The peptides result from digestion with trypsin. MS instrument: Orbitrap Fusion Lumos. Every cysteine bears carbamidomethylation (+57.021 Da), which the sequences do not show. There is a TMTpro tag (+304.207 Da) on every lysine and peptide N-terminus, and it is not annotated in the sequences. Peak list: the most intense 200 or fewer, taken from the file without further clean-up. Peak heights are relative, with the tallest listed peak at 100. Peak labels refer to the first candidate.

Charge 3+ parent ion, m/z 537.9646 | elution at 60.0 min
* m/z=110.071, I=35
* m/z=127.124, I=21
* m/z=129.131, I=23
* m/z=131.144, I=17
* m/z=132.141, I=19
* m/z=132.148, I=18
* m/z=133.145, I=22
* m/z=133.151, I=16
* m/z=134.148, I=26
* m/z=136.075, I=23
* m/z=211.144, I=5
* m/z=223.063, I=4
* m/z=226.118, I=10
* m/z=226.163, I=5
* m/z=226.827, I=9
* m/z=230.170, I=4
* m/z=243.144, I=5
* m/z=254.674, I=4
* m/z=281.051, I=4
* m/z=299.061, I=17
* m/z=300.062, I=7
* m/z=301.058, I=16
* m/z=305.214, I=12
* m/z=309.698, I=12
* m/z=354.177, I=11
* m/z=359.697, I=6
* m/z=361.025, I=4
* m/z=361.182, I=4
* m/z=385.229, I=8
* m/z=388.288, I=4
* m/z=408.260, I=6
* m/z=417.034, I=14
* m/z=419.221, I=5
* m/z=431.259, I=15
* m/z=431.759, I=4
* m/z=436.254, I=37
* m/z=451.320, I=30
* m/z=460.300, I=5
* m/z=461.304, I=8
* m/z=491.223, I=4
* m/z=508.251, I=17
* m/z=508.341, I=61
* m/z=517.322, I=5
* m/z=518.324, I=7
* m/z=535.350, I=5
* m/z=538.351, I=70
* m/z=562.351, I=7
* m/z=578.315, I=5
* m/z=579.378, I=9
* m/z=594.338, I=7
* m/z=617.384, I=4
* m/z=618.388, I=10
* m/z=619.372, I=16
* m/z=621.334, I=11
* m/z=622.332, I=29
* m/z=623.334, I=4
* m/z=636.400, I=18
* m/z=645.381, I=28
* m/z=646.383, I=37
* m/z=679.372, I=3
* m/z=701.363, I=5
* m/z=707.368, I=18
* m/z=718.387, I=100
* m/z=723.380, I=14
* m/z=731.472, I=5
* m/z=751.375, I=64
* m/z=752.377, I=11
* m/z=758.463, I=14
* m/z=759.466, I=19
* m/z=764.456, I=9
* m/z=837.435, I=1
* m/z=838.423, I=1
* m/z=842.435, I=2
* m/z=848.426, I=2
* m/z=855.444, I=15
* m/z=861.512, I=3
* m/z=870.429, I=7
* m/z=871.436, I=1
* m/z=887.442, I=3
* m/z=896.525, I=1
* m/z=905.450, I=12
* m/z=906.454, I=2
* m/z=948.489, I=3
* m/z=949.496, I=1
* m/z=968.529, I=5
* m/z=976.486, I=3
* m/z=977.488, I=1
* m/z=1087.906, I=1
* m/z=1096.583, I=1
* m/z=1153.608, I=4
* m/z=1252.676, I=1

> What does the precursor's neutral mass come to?
Result 1610.872 Da; calc: (m/z − 1.00728) × 3.

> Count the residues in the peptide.
The peptide has 9 residues.

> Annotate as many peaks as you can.
- 451.320: y1 +K
- 226.163: y1 2+
- 508.341: y2 +G
- 254.674: y2 2+
- 636.400: y3 +Q
- 764.456: y5 +GA
- 861.512: y6 +P
- 431.259: y6 2+
- 436.254: b1 +M
- 622.332: b2 +W
- 751.375: b3 +E
- 848.426: b4 +P
- 905.450: b5 +G
- 976.486: b6 +A
- 618.388: y3-H2O
- 619.372: y3-NH3
- 887.442: b5-H2O
- 408.260: a1
- 594.338: a2
- 723.380: a3
- 948.489: a6
- 226.118: int(PGA)
- 354.177: int(PGAQ)
- 305.214: whole tag
- 127.124: reporter ion
- 129.131: reporter ion
- 131.144: reporter ion
- 132.141: reporter ion
- 132.148: reporter ion
- 133.145: reporter ion
- 133.151: reporter ion
- 134.148: reporter ion
- 431.759: y6 2+ M+1
- 623.334: b2 M+1
- 752.377: b3 M+1
- 906.454: b5 M+1
- 949.496: a6 M+1
- 977.488: b6 M+1

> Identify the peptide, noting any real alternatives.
{"MWEPGAQGK": "99%"}
Likely also present: GVGQIHPIFADR [z=3] - y3 361.182, b2 461.304, y4 508.251, b3 518.324, y5 621.334, b4 646.383, y6 718.387, b5 759.466, y7 855.444, b6 896.525, y8 968.529, y9 1096.583, y10 1153.608, y11 1252.676